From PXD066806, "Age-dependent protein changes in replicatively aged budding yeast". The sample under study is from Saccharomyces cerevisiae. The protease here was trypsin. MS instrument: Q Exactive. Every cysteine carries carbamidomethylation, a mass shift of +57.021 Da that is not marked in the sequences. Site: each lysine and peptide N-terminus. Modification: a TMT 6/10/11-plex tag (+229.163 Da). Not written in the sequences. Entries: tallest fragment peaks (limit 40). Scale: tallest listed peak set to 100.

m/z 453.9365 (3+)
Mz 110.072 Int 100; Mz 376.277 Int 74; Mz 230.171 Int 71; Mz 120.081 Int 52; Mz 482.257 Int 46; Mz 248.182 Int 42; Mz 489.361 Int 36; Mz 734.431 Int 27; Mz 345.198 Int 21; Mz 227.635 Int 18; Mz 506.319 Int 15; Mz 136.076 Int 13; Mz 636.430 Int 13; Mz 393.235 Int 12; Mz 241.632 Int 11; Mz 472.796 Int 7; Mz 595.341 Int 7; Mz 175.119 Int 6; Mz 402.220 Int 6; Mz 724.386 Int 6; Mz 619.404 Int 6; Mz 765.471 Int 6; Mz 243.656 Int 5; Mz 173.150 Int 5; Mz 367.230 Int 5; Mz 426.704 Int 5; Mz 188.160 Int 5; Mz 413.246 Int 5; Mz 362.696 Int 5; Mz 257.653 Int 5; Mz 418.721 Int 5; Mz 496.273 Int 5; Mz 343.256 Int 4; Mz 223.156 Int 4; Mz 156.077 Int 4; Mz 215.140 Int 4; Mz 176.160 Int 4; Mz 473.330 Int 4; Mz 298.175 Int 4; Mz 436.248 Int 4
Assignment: DHLEFLK
Assignment confidence: 0.98
Modified residues: only the fixed ones
Chemical formula: C58[13C]8H104N12[15N]2O16
Precursor mass error: -6.4 ppm
Explained intensity: 68%
Cleavages seen: 6 of 6
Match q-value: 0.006
From protein: 5'-3' exoribonuclease 1 (XRN1, P22147)
Taxon: Saccharomyces cerevisiae
Stretches of unproven order: none
Annotation:
Mz 110.072 Int 100 <imm(H)>; Mz 376.277 Int 74 <y1>; Mz 230.171 Int 71 <intact tag>; Mz 120.081 Int 52 <imm(F)>; Mz 482.257 Int 46 <b2>; Mz 248.182 Int 42 <?>; Mz 489.361 Int 36 <y2>; Mz 734.431 Int 27 <?>; Mz 345.198 Int 21 <b1>; Mz 227.635 Int 18 <?>; Mz 506.319 Int 15 <?>; Mz 136.076 Int 13 <?>; Mz 636.430 Int 13 <y3>; Mz 393.235 Int 12 <?>; Mz 241.632 Int 11 <b2^2+>; Mz 472.796 Int 7 <?>; Mz 595.341 Int 7 <b3>; Mz 175.119 Int 6 <?>; Mz 402.220 Int 6 <?>; Mz 724.386 Int 6 <b4>; Mz 619.404 Int 6 <y3-NH3>; Mz 765.471 Int 6 <y4>; Mz 243.656 Int 5 <?>; Mz 173.150 Int 5 <?>; Mz 367.230 Int 5 <?>; Mz 426.704 Int 5 <?>; Mz 188.160 Int 5 <?>; Mz 413.246 Int 5 <?>; Mz 362.696 Int 5 <b4^2+>; Mz 257.653 Int 5 <?>; Mz 418.721 Int 5 <?>; Mz 496.273 Int 5 <?>; Mz 343.256 Int 4 <?>; Mz 223.156 Int 4 <?>; Mz 156.077 Int 4 <?>; Mz 215.140 Int 4 <?>; Mz 176.160 Int 4 <?>; Mz 473.330 Int 4 <?>; Mz 298.175 Int 4 <b3^2+>; Mz 436.248 Int 4 <?>